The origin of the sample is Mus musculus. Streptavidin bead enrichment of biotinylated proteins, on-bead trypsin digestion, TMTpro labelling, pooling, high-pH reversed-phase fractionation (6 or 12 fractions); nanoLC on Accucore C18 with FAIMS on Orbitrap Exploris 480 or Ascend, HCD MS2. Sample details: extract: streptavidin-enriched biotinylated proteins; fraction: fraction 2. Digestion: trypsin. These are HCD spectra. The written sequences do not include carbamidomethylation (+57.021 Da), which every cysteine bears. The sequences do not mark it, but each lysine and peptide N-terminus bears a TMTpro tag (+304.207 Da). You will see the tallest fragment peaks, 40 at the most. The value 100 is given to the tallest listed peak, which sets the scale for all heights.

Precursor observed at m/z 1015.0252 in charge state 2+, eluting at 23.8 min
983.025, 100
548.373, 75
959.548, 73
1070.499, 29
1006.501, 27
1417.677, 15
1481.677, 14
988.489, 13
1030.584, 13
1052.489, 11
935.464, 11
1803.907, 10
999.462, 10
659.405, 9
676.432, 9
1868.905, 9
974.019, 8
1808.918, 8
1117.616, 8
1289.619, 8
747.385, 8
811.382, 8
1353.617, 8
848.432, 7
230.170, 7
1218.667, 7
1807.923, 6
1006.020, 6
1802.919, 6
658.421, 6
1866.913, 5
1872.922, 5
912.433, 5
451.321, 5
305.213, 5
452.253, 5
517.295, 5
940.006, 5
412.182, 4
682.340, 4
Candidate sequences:
- M[Oxidation]ETETSAPGEQPK | confident
Elemental formula: C73[13C]14H143N17[15N]4O31S; Intensity explained: 86%; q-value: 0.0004; Protein: Electrogenic sodium bicarbonate cotransporter 1 (Slc4a4, O88343); Neutral mass: 2028.036 Da; Order not shown by the fragments: E2-T3, P8-E10
Ions assigned: 451.321 y1, 548.373 y2, 676.432 y3, 959.548 y6, 1030.584 y7, 1117.616 y8, 1218.667 y9, 452.253 b1, 682.340 b3, 811.382 b4, 912.433 b5, 999.462 b6, 1070.499 b7, 1353.617 b10, 1481.677 b11, 658.421 y3-H2O, 659.405 y3-NH3, 517.295 b2-CH4SO, 747.385 b4-CH4SO, 848.432 b5-CH4SO, 935.464 b6-CH4SO, 1006.501 b7-CH4SO, 1052.489 b7-H2O, 1289.619 b10-CH4SO, 1417.677 b11-CH4SO, 983.025 prec-CH4SO^2, 1006.020 prec-H2O^2, 412.182 int(PGEQ), 305.213 tag ion